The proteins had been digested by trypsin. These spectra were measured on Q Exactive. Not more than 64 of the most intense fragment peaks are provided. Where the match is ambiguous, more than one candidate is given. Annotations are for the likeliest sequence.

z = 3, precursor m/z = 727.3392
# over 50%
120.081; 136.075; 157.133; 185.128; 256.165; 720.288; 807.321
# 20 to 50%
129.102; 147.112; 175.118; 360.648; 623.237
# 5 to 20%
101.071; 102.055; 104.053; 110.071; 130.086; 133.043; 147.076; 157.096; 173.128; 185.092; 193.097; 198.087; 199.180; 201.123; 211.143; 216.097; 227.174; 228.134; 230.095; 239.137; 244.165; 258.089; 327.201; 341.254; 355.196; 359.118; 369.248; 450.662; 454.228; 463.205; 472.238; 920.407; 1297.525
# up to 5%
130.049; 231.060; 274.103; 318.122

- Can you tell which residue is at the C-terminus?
  R, arginine.

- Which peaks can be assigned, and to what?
  101.071  Q immonium
120.081  F immonium
133.043  C(cam) immonium
157.096  internal SP-CO
157.133  a2
173.128  internal IS-CO
175.118  y1
185.092  internal SP
185.128  b2
201.123  internal IS
230.095  internal PC[Carbamidomethyl]-CO
231.060  internal DD
256.165  b3
258.089  internal PC[Carbamidomethyl]
274.103  internal ASD
318.122  y2-NH3
341.254  a4
359.118  internal QDD
360.648  y6++
369.248  b4
463.205  y4
623.237  y5
720.288  y6
807.321  y7
920.407  y8
1297.525  y11

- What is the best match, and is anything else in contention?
    AIAIASDLQDDFISPC[Carbamidomethyl]GAC[Carbamidomethyl]R | 99%

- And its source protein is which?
  cytidine deaminase (CDA, F7BMU5), residues 140 to 159 (other genes whose proteins hold it: 2).